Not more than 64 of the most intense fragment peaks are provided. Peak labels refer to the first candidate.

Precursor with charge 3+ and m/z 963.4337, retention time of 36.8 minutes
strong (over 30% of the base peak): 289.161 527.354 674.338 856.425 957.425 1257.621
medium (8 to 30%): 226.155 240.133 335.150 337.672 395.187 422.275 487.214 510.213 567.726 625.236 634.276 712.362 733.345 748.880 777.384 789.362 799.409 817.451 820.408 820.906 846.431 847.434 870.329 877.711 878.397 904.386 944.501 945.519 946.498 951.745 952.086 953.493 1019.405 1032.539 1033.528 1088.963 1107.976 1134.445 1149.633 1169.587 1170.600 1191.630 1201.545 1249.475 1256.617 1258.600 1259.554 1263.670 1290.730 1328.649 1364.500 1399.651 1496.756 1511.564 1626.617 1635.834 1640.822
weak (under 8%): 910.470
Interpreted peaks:
335.150,y2
674.338,y5
337.672,y5^2+
789.362,y6
395.187,y6^2+
904.386,y7
510.213,y8^2+
1134.445,y9
567.726,y9^2+
1249.475,y10
625.236,y10^2+
1364.500,y11
1511.564,y12
870.329,y14^2+
1088.963,y18^2+
1201.545,y20^2+
877.711,y22^3+
487.214,b4
712.362,b6
1149.633,b10
1263.670,b11
820.408,b14^2+
1107.976,b19^2+
240.133,b2-H2O
957.425,prec-H2O^3+
226.155,int. PK
Call: EKDNPKPLNINNFDDDDDDPNKC[Carbamidomethyl]R
Probability correct: 0.99
Chemical formula: C118H182N36O47S | Theoretical neutral mass: 2887.2679 Da | Bonds covered: 14 of 23 | Neutral mass: 2887.279 Da

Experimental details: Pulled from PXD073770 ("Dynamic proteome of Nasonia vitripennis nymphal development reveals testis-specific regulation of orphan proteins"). The material is from Nasonia vitripennis. Digest: trypsin. MS/MS acquired on Q Exactive HF.